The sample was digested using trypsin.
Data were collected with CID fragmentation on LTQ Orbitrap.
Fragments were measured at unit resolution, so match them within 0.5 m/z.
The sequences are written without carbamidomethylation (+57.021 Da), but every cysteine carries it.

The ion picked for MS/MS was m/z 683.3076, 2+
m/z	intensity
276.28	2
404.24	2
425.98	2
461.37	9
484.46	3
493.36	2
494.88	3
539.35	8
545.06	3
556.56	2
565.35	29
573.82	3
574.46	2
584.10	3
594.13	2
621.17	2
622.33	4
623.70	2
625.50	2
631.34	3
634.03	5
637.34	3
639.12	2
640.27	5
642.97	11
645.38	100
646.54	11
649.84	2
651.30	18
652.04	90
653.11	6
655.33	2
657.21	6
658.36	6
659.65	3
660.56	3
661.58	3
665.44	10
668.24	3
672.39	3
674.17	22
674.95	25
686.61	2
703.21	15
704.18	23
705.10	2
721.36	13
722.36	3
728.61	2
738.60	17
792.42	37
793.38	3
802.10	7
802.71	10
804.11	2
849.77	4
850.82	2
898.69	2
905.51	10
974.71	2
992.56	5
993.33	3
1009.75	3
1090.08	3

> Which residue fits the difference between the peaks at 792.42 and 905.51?
The gap is 113.09, which matches leucine or isoleucine (L/I), residue mass 113.08.

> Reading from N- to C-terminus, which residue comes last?
Arginine (R)

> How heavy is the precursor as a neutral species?
A neutral mass of 1364.601 Da follows from (m/z − 1.00728) × 2.

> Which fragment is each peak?
276.28 y_2
404.24 y_4
461.37 y_5 or b_5
574.46 b_6
645.38 y_7
646.54 y_7 iso1
674.17 precursor-18^2+
703.21 b_7-18
721.36 b_7
722.36 b_7 iso1
792.42 y_8
793.38 y_8 iso1
905.51 y_9
992.56 y_10

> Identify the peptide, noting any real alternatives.
  GSDNSLM[Oxidation]PSGGATR	very high, 99%